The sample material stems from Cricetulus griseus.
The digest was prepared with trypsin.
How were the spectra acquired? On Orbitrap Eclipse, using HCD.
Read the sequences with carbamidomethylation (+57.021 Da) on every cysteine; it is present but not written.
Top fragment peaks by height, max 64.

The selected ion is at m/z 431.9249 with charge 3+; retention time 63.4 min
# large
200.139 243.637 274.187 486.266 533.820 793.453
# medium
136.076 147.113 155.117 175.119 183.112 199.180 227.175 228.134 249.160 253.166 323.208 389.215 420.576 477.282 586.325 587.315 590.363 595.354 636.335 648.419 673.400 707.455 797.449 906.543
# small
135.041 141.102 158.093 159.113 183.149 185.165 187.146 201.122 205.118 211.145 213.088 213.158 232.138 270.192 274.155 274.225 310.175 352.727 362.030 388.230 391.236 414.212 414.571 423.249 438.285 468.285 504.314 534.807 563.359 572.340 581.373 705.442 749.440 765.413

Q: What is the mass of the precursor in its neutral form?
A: The neutral mass is 1292.753 Da, from (m/z − 1.00728) × 3.

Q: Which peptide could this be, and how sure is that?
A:
#1 NLLRPLTPDVR | 0.99

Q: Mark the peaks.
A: y1-NH3+ (158.09), y1+ (175.12), internal PL-CO (183.15), internal LL-CO (199.18), a2+ (200.14), internal PL (211.15), internal PD (213.09), internal LL (227.18), b2+ (228.13), y4++ (243.64), b4++ (249.16), internal LR (270.19), y2+ (274.19), b3-H2O+ (323.21), y3+ (389.22), y8++ (477.28), y4+ (486.27), y9++ (533.82), y5+ (587.32), y10++ (590.36), b6+ (707.46), y7+ (797.45)

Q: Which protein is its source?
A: Chondroitin sulfate proteoglycan 4 (Cspg4, A0A9J7JMH9), residues 179 to 189 (not unique: other genes encoding it, 2).

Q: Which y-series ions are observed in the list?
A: y1, y2, y3, y4, y5, y7, y8, y9 and y10.

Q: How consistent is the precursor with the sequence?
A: Computed m/z 431.9261, giving -2.8 ppm error.